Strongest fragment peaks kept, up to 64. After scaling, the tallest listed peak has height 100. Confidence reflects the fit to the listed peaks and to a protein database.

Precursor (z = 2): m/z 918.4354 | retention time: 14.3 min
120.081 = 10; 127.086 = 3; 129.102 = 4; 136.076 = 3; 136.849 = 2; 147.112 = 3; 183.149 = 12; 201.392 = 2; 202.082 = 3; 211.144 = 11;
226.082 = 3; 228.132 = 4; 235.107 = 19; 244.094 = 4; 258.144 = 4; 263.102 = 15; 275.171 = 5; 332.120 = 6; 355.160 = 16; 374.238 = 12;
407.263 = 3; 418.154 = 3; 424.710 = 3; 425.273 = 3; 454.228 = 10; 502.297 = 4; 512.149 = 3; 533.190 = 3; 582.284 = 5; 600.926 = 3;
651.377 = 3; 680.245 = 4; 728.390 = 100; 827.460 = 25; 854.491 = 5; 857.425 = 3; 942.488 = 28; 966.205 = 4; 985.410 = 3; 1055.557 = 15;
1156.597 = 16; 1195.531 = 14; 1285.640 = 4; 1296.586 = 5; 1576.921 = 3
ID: DFSSNETLDVPEQVQK
Assignment confidence: very strong
Modifications: none | Chemical formula: C78H122N20O31 | Mass error: -1.2 ppm | Explained intensity: 74% | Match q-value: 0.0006 | Taxon: Dictyostelium discoideum | Precursor neutral mass: 1834.856 Da
Fragment assignments:
120.081 = 10 F immonium; 127.086 = 3 ?; 129.102 = 4 y1-H2O; 136.076 = 3 ?; 136.849 = 2 ?; 147.112 = 3 y1; 183.149 = 12 ?; 201.392 = 2 ?; 202.082 = 3 int(SN); 211.144 = 11 ?;
226.082 = 3 int(NE-H2O); 228.132 = 4 int(QV); 235.107 = 19 a2; 244.094 = 4 int(NE); 258.144 = 4 y2-NH3; 263.102 = 15 b2; 275.171 = 5 y2; 332.120 = 6 b3-H2O; 355.160 = 16 int(PEQ); 374.238 = 12 y3;
407.263 = 3 ?; 418.154 = 3 int(SSNE); 424.710 = 3 ?; 425.273 = 3 ?; 454.228 = 10 int(VPEQ); 502.297 = 4 y4; 512.149 = 3 ?; 533.190 = 3 b5-H2O; 582.284 = 5 int(PEQVQ); 600.926 = 3 ?;
651.377 = 3 ?; 680.245 = 4 b6; 728.390 = 100 y6; 827.460 = 25 y7; 854.491 = 5 ?; 857.425 = 3 ?; 942.488 = 28 y8; 966.205 = 4 ?; 985.410 = 3 ?; 1055.557 = 15 y9;
1156.597 = 16 ?; 1195.531 = 14 ?; 1285.640 = 4 ?; 1296.586 = 5 ?; 1576.921 = 3 ?

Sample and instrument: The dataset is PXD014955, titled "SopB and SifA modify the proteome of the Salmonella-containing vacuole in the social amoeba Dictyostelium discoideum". The study's record names Dictyostelium discoideum and Salmonella enterica subsp. enterica serovar Typhimurium str. 14028S. Experimental condition: fraction: gel slice 2. The protein sample was treated with trypsin for digestion. Data were collected with HCD fragmentation on Q Exactive.